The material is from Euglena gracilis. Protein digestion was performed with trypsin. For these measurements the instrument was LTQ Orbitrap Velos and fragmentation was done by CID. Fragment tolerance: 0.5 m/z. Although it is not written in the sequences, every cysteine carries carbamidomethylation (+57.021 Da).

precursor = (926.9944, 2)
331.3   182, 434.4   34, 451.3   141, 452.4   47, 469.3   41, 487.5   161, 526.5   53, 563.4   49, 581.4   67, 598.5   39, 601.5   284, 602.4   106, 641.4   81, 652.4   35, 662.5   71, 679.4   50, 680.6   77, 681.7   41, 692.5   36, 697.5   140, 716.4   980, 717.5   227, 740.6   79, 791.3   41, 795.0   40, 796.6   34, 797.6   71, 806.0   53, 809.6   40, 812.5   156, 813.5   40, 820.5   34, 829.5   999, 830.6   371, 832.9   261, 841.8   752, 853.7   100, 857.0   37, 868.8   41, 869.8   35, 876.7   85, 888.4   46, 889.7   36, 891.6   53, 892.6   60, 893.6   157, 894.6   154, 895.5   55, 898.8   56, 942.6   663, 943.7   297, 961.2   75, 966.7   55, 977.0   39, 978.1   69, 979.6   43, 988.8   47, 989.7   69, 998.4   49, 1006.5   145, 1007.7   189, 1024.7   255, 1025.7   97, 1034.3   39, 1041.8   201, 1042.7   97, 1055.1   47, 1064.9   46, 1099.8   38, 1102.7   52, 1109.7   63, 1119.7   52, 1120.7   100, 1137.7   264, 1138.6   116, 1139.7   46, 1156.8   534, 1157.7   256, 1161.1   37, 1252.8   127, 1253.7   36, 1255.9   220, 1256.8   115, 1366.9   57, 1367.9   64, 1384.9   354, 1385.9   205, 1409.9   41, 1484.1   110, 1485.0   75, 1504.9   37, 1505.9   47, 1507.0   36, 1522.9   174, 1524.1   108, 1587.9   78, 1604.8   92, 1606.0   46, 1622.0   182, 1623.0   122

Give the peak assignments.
[(331.3, "y3"), (487.5, "y5"), (601.5, "y6"), (716.4, "y7"), (829.5, "y8"), (942.6, "y9"), (1041.8, "y10"), (1156.8, "y11"), (1255.9, "y12"), (1384.9, "y13"), (1484.1, "y14"), (841.8, "y16++"), (469.3, "b5"), (598.5, "b6"), (697.5, "b7"), (812.5, "b8"), (1024.7, "b10"), (1137.7, "b11"), (1252.8, "b12"), (1522.9, "b15"), (1622.0, "b16"), (1367.9, "y13-NH3"), (451.3, "b5-H2O"), (581.4, "b6-NH3"), (679.4, "b7-H2O"), (680.6, "b7-NH3"), (893.6, "b9-H2O"), (1006.5, "b10-H2O"), (1007.7, "b10-NH3"), (1119.7, "b11-H2O"), (1120.7, "b11-NH3"), (1504.9, "b15-H2O"), (1505.9, "b15-NH3"), (1109.7, "a11"), (602.4, "y6 13C"), (681.7, "b7-NH3 13C"), (717.5, "y7 13C"), (813.5, "b8 13C"), (830.6, "y8 13C"), (943.7, "y9 13C"), (1025.7, "b10 13C"), (1042.7, "y10 13C"), (1138.6, "b11 13C"), (1157.7, "y11 13C"), (1253.7, "b12 13C"), (1256.8, "y12 13C"), (1385.9, "y13 13C"), (1485.0, "y14 13C"), (1507.0, "b15-NH3 13C"), (1623.0, "b16 13C")]

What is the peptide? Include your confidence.
GNPTVEVDVILDNGVVGR
Match confidence: firm
Alternatives: none close